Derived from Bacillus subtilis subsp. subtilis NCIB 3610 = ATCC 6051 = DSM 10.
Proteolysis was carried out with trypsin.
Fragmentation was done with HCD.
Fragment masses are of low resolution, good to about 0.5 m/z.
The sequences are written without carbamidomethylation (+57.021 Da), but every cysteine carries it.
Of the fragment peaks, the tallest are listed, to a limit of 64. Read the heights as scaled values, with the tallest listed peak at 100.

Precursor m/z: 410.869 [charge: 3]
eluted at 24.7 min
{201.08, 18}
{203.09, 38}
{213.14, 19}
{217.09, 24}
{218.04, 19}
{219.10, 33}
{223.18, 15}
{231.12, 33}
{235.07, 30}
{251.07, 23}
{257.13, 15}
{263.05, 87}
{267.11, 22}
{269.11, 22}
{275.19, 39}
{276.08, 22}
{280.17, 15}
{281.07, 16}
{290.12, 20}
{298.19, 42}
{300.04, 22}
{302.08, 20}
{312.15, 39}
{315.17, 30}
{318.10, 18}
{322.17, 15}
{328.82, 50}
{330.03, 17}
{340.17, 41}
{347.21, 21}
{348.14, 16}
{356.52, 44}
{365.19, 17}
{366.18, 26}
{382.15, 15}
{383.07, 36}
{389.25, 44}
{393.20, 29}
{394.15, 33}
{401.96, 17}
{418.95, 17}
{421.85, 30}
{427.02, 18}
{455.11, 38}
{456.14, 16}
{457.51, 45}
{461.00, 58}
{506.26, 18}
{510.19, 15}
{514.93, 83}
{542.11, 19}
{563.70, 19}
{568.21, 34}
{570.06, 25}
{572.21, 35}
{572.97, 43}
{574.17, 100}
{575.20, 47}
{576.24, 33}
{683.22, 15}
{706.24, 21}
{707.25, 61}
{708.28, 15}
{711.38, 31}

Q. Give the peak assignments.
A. y2 +KK at 275.19; y4 +IW at 574.17; y5 +H at 711.38; y5++ at 356.52; y6++ +M at 421.85; y7++ +A at 457.51; y8++ +D at 514.93; y9++ +D at 572.21; b2 +SD at 203.09; b3 +D at 318.10; b4 +A at 389.25; y2-H2O at 257.13; b3-H2O at 300.04; a3 at 290.12; y4 iso1 at 575.20

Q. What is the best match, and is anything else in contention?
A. SDDAMHIWKK, probability 99%

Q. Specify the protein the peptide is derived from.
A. Aminomethyltransferase (gcvT, P54378), residues 201 to 210.